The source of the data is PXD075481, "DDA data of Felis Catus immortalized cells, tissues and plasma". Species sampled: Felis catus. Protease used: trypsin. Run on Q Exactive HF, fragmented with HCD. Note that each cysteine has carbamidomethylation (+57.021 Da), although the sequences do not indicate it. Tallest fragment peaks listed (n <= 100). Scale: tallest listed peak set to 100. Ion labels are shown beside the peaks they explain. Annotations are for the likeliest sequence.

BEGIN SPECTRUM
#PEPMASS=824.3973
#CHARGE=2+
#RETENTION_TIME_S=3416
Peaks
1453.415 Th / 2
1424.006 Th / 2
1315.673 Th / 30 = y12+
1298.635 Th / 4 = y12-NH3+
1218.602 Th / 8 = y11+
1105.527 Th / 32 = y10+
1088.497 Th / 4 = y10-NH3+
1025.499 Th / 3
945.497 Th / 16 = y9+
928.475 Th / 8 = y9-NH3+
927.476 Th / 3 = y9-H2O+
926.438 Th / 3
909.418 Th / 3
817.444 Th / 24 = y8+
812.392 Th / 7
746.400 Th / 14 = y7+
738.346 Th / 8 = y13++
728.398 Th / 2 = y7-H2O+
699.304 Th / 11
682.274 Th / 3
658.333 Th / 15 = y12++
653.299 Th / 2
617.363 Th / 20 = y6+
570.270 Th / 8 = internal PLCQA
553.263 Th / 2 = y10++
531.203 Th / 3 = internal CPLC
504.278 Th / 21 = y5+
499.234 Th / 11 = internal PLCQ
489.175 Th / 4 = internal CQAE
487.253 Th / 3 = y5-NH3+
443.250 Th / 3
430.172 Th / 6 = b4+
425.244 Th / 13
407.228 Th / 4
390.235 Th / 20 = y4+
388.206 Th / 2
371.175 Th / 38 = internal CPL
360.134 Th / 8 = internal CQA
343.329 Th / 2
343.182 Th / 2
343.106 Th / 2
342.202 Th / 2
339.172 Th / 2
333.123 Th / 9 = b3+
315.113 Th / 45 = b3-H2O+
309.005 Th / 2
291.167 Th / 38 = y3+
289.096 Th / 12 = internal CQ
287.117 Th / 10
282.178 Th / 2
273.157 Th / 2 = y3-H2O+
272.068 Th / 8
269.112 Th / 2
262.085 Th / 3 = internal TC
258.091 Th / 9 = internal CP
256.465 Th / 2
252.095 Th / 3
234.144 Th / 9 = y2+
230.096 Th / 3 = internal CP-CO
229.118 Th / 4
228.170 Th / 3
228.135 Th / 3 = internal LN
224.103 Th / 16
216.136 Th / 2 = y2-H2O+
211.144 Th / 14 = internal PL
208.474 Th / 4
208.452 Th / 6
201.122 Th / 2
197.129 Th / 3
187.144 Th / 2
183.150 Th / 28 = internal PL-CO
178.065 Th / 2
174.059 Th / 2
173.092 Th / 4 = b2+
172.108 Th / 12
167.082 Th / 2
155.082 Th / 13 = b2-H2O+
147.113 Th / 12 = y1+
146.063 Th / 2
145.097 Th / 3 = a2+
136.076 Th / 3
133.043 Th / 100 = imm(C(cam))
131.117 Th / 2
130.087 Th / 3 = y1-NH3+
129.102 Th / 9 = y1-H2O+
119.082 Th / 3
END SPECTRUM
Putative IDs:
- ATCPLCQAELNVGSK - 0.99
Calculated mass: 1646.7756 Da | Bond coverage: 13 of 14 | Protein's organism: Felis catus | Precursor neutral mass: 1646.780 Da